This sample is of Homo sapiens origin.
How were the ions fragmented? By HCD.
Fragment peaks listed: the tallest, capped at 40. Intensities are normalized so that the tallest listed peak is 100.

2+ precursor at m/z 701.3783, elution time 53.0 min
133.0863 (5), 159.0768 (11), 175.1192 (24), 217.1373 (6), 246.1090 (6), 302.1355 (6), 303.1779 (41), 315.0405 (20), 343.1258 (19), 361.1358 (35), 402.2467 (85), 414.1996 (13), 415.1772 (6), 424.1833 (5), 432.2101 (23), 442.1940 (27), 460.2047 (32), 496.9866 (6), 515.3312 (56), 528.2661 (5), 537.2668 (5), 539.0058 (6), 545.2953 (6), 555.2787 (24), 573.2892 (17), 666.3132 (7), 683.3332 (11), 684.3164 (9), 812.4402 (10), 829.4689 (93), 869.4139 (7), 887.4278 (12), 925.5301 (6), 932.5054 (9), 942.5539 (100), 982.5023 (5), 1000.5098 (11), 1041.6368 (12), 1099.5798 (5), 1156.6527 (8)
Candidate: TGSDVLQWIVQR (confident)
Chemical formula: C62H100N18O19
Theoretical neutral mass: 1400.7412 Da
Bond coverage: 9 of 11
Precursor neutral mass: 1400.742 Da
Peaks accounted for: 159.08 -> b2; 175.12 -> y1; 246.11 -> b3; 302.14 -> internal SDV; 303.18 -> y2; 343.13 -> b4-H2O; 361.14 -> b4; 402.25 -> y3; 432.21 -> a5; 442.19 -> b5-H2O; 460.20 -> b5; 515.33 -> y4; 545.30 -> a6; 555.28 -> b6-H2O; 573.29 -> b6; 683.33 -> b7-H2O; 684.32 -> b7-NH3; 812.44 -> y6-NH3; 829.47 -> y6; 869.41 -> b8-H2O; 887.43 -> b8; 925.53 -> y7-NH3; 942.55 -> y7; 982.50 -> b9-H2O; 1000.51 -> b9; 1099.58 -> b10; 1156.65 -> y9